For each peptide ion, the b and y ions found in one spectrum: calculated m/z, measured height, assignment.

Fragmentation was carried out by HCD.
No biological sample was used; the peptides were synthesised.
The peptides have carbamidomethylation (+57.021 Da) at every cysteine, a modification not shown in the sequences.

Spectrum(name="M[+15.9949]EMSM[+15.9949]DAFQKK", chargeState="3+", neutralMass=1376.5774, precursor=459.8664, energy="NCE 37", peak_list=[
    (147.113, 569, "y1"),
    (275.208, 706, "y2"),
    (275.671, 208, "y4++"),
    (277.085, 262, "b2"),
    (311.190, 289, "y5++"),
    (368.703, 96, "y6++"),
    (403.266, 323, "y3"),
    (408.126, 216, "b3"),
    (442.221, 135, "y7++"),
    (485.737, 223, "y8++"),
    (495.158, 153, "b4"),
    (550.335, 1000, "y4"),
    (551.257, 37, "y9++"),
    (621.372, 460, "y5"),
    (736.399, 499, "y6"),
    (757.220, 65, "b6"),
    (883.434, 37, "y7"),
    (970.466, 110, "y8")
])

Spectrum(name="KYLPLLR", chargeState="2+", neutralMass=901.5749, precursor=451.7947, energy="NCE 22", peak_list=[
    (175.119, 80, "y1"),
    (249.674, 16, "y4++"),
    (288.203, 50, "y2"),
    (292.166, 142, "b2"),
    (306.216, 18, "y5++"),
    (401.287, 13, "y3"),
    (405.250, 205, "b3"),
    (498.340, 814, "y4"),
    (611.424, 727, "y5"),
    (615.386, 4, "b5"),
    (728.471, 26, "b6"),
    (774.487, 1000, "y6")
])

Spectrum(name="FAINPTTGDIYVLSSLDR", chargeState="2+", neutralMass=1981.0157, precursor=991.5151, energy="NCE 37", peak_list=[
    (175.119, 594, "y1"),
    (219.113, 1000, "b2"),
    (290.146, 58, "y2"),
    (332.197, 152, "b3"),
    (403.230, 51, "y3"),
    (446.240, 75, "b4"),
    (490.262, 139, "y4"),
    (577.294, 329, "y5"),
    (644.340, 12, "b6"),
    (690.378, 396, "y6"),
    (720.372, 37, "y13++"),
    (768.899, 28, "y14++"),
    (789.446, 317, "y7"),
    (952.510, 524, "y8"),
    (1065.594, 523, "y9"),
    (1180.621, 141, "y10"),
    (1237.642, 439, "y11"),
    (1338.690, 338, "y12"),
    (1439.738, 179, "y13"),
    (1492.768, 36, "b14"),
    (1536.790, 643, "y14"),
    (1650.833, 88, "y15")
])

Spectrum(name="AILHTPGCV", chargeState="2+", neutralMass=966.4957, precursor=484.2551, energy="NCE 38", peak_list=[
    (118.086, 736, "y1"),
    (185.128, 417, "b2"),
    (278.117, 461, "y2"),
    (298.213, 45, "b3"),
    (335.138, 69, "y3"),
    (345.700, 19, "b7++"),
    (432.191, 607, "y4"),
    (435.271, 539, "b4"),
    (533.239, 205, "y5"),
    (536.319, 1000, "b5"),
    (633.372, 31, "b6"),
    (670.298, 34, "y6"),
    (690.393, 299, "b7"),
    (783.382, 58, "y7"),
    (850.424, 48, "b8")
])

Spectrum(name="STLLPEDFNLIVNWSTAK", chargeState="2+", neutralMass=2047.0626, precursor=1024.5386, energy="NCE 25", peak_list=[
    (189.087, 19, "b2"),
    (302.171, 548, "b3"),
    (406.230, 45, "y4"),
    (415.255, 201, "b4"),
    (592.309, 23, "y5"),
    (706.352, 99, "y6"),
    (756.377, 12, "b7"),
    (805.420, 134, "y7"),
    (817.415, 1000, "y14++"),
    (873.957, 263, "y15++"),
    (903.446, 19, "b8"),
    (918.504, 104, "y8"),
    (1031.588, 43, "y9"),
    (1130.573, 17, "b10"),
    (1145.631, 62, "y10"),
    (1292.700, 41, "y11"),
    (1407.727, 40, "y12"),
    (1536.769, 21, "y13"),
    (1633.822, 932, "y14"),
    (1746.906, 15, "y15")
])

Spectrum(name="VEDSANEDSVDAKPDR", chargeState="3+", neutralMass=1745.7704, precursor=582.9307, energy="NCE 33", peak_list=[
    (175.119, 431, "y1"),
    (229.118, 646, "b2"),
    (344.145, 160, "b3"),
    (387.199, 1000, "y3"),
    (444.233, 156, "y8++"),
    (501.746, 207, "y9++"),
    (515.294, 217, "y4"),
    (566.267, 185, "y10++"),
    (586.331, 879, "y5"),
    (623.289, 593, "y11++"),
    (658.807, 367, "y12++"),
    (701.358, 523, "y6"),
    (702.323, 547, "y13++"),
    (759.837, 627, "y14++"),
    (800.426, 154, "y7"),
    (824.358, 386, "y15++"),
    (887.458, 365, "y8"),
    (1002.485, 388, "y9"),
    (1131.528, 151, "y10"),
    (1245.571, 149, "y11")
])

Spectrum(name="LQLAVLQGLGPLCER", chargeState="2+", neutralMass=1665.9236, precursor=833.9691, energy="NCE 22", peak_list=[
    (175.119, 65, "y1"),
    (242.150, 273, "b2"),
    (304.162, 89, "y2"),
    (355.234, 195, "b3"),
    (426.271, 225, "b4"),
    (464.192, 143, "y3"),
    (525.340, 432, "b5"),
    (571.803, 15, "y10++"),
    (577.276, 7, "y4"),
    (638.424, 281, "b6"),
    (656.856, 17, "y12++"),
    (674.329, 481, "y5"),
    (713.398, 222, "y13++"),
    (731.350, 1000, "y6"),
    (766.482, 367, "b7"),
    (777.427, 41, "y14++"),
    (823.504, 168, "b8"),
    (844.435, 178, "y7"),
    (901.456, 867, "y8"),
    (936.588, 475, "b9"),
    (993.609, 254, "b10"),
    (1029.515, 453, "y9"),
    (1090.662, 4, "b11"),
    (1142.599, 556, "y10"),
    (1203.746, 60, "b12"),
    (1241.667, 212, "y11"),
    (1312.704, 148, "y12"),
    (1363.777, 45, "b13"),
    (1425.788, 122, "y13")
])

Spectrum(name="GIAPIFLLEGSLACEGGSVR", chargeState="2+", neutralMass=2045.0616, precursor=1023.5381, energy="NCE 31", peak_list=[
    (171.113, 174, "b2"),
    (175.119, 165, "y1"),
    (242.150, 117, "b3"),
    (274.187, 30, "y2"),
    (339.203, 202, "b4"),
    (418.241, 28, "y4"),
    (452.287, 49, "b5"),
    (475.262, 264, "y5"),
    (599.355, 239, "b6"),
    (604.305, 122, "y6"),
    (712.439, 216, "b7"),
    (764.336, 302, "y7"),
    (825.523, 47, "b8"),
    (835.373, 463, "y8"),
    (902.967, 120, "y17++"),
    (938.485, 40, "y18++"),
    (948.457, 266, "y9"),
    (954.566, 83, "b9"),
    (1035.489, 281, "y10"),
    (1092.510, 1000, "y11"),
    (1221.553, 788, "y12"),
    (1334.637, 632, "y13"),
    (1447.721, 357, "y14"),
    (1594.789, 180, "y15")
])

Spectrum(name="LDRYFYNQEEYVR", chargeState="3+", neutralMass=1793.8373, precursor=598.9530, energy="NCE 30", peak_list=[
    (175.119, 229, "y1"),
    (219.129, 13, "y3++"),
    (229.118, 25, "b2"),
    (274.187, 165, "y2"),
    (274.645, 6, "b4++"),
    (283.650, 3, "y4++"),
    (348.179, 23, "b5++"),
    (385.219, 94, "b3"),
    (412.201, 18, "y6++"),
    (429.711, 25, "b6++"),
    (437.251, 460, "y3"),
    (469.222, 19, "y7++"),
    (486.732, 93, "b7++"),
    (548.283, 224, "b4"),
    (550.754, 70, "y8++"),
    (550.762, 70, "b8++"),
    (566.293, 732, "y4"),
    (615.283, 22, "b9++"),
    (695.336, 1000, "y5"),
    (695.351, 1000, "b5"),
    (783.870, 25, "y11++"),
    (823.394, 193, "y6"),
    (841.384, 45, "y12++"),
    (858.414, 286, "b6"),
    (937.437, 101, "y7"),
    (972.457, 174, "b7"),
    (1100.501, 49, "y8"),
    (1100.516, 49, "b8"),
    (1229.559, 8, "b9"),
    (1358.601, 6, "b10")
])

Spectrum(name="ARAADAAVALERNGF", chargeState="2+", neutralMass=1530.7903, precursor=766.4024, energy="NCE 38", peak_list=[
    (166.086, 55, "y1"),
    (223.108, 47, "y2"),
    (228.146, 197, "b2"),
    (299.183, 60, "b3"),
    (314.164, 50, "b7++"),
    (337.151, 35, "y3"),
    (363.698, 88, "b8++"),
    (370.220, 58, "b4"),
    (399.217, 65, "b9++"),
    (453.246, 44, "y8++"),
    (485.247, 1000, "b5"),
    (493.252, 253, "y4"),
    (556.284, 74, "b6"),
    (598.331, 179, "b12++"),
    (622.294, 75, "y5"),
    (627.321, 269, "b7"),
    (655.352, 63, "b13++"),
    (683.863, 36, "b14++"),
    (726.389, 298, "b8"),
    (730.884, 23, "y14++"),
    (735.378, 95, "y6"),
    (797.426, 385, "b9"),
    (806.416, 266, "y7"),
    (905.484, 197, "y8"),
    (910.510, 140, "b10"),
    (976.521, 219, "y9"),
    (1039.553, 156, "b11"),
    (1047.558, 722, "y10"),
    (1162.585, 156, "y11"),
    (1195.654, 13, "b12"),
    (1233.622, 126, "y12"),
    (1304.659, 215, "y13")
])

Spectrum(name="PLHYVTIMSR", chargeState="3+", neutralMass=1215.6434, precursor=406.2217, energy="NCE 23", peak_list=[
    (175.119, 50, "y1"),
    (197.099, 43, "y3++"),
    (211.144, 11, "b2"),
    (253.641, 113, "y4++"),
    (256.137, 102, "b4++"),
    (262.151, 205, "y2"),
    (304.165, 102, "y5++"),
    (305.671, 258, "b5++"),
    (348.203, 198, "b3"),
    (356.195, 260, "b6++"),
    (393.191, 1000, "y3"),
    (503.761, 15, "y8++"),
    (506.276, 486, "y4"),
    (511.266, 405, "b4"),
    (560.303, 46, "y9++"),
    (607.323, 913, "y5"),
    (610.335, 194, "b5"),
    (706.392, 57, "y6"),
    (711.382, 307, "b6"),
    (824.466, 19, "b7"),
    (869.455, 29, "y7")
])

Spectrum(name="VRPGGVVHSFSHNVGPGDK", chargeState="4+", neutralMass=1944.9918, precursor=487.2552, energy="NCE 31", peak_list=[
    (147.113, 393, "y1"),
    (208.611, 32, "y4++"),
    (234.140, 10, "b5++"),
    (256.177, 98, "b2"),
    (262.140, 95, "y2"),
    (283.674, 26, "b6++"),
    (319.161, 70, "y3"),
    (333.208, 28, "b7++"),
    (343.677, 19, "y7++"),
    (401.738, 220, "b8++"),
    (416.214, 369, "y4"),
    (420.891, 323, "b12+++"),
    (427.871, 242, "y12+++"),
    (445.254, 170, "b9++"),
    (455.723, 73, "y9++"),
    (458.906, 942, "b13+++"),
    (460.893, 70, "y13+++"),
    (467.272, 216, "b5"),
    (473.235, 1000, "y5"),
    (491.928, 117, "b14+++"),
    (510.936, 144, "b15+++"),
    (518.788, 65, "b10++"),
    (529.257, 56, "y10++"),
    (562.304, 325, "b11++"),
    (566.341, 545, "b6"),
    (572.304, 331, "y6"),
    (572.773, 318, "y11++"),
    (600.636, 90, "b18+++"),
    (630.833, 176, "b12++"),
    (641.302, 204, "y12++"),
    (665.409, 464, "b7"),
    (686.347, 188, "y7"),
    (687.855, 137, "b13++"),
    (737.389, 53, "b14++"),
    (765.900, 51, "b15++"),
    (802.468, 24, "b8"),
    (823.406, 25, "y8"),
    (910.438, 27, "y9"),
    (1036.569, 16, "b10"),
    (1057.506, 16, "y10"),
    (1123.601, 20, "b11"),
    (1144.538, 25, "y11")
])

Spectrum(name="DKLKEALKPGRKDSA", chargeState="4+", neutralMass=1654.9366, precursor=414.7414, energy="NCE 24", peak_list=[
    (177.087, 40, "y2"),
    (243.158, 25, "b4++"),
    (244.129, 86, "b2"),
    (244.133, 86, "y7+++"),
    (307.679, 74, "b5++"),
    (324.526, 25, "y9+++"),
    (343.198, 50, "b6++"),
    (348.205, 308, "y10+++"),
    (357.213, 58, "b3"),
    (365.696, 188, "y7++"),
    (391.219, 163, "y11+++"),
    (399.740, 34, "b7++"),
    (429.743, 126, "y8++"),
    (433.917, 175, "y12+++"),
    (455.617, 24, "b12+++"),
    (463.787, 67, "b8++"),
    (471.612, 1000, "y13+++"),
    (485.308, 53, "b4"),
    (486.285, 100, "y9++"),
    (493.960, 95, "b13+++"),
    (514.310, 47, "y14+++"),
    (521.804, 174, "y10++"),
    (522.970, 112, "b14+++"),
    (586.325, 140, "y11++"),
    (614.351, 25, "b5"),
    (650.373, 15, "y12++"),
    (730.384, 44, "y7"),
    (798.472, 26, "b7")
])